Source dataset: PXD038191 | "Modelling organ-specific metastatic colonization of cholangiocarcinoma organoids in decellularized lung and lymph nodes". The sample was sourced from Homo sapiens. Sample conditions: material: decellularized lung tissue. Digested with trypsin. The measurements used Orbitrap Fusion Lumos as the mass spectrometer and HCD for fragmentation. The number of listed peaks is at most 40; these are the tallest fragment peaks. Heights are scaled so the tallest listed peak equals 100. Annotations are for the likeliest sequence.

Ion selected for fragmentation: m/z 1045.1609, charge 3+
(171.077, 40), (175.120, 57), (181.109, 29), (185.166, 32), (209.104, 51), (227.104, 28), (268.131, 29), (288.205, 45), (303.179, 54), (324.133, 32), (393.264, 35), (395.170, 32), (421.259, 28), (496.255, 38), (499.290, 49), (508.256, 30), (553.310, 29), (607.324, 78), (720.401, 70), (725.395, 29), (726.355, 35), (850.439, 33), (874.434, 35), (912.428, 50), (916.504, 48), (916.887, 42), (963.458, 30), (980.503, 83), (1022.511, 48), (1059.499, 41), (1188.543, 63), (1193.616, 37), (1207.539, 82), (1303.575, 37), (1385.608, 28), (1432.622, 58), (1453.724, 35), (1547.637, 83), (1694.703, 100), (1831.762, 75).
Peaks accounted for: 175.120 -> y1 | 181.109 -> int(AH-CO) | 185.166 -> a2 | 209.104 -> int(AH) | 227.104 -> int(PE) | 324.133 -> int(HAD) | 393.264 -> a4 | 395.170 -> int(AHAD) | 421.259 -> b4 | 496.255 -> y4 | 607.324 -> b6 | 720.401 -> b7 | 726.355 -> y6 | 912.428 -> y7 | 1059.499 -> y8 | 1188.543 -> y9 | 1207.539 -> y20^2 | 1303.575 -> y10 | 1432.622 -> y11 | 1547.637 -> y12 | 1694.703 -> y13 | 1831.762 -> y14
Potential peptides:
  VLAHADIPELGSVHFDEDEFWTEGTYR 0.99
Theoretical neutral mass: 3132.4465 Da
Precursor mass error: +4.6 ppm
Protein match: Matrix metalloproteinase-19 (MMP19, Q99542)
Residues whose order the peaks leave open: V1-H4, A5-D6, P8-V13, T22-E23, G24-Y26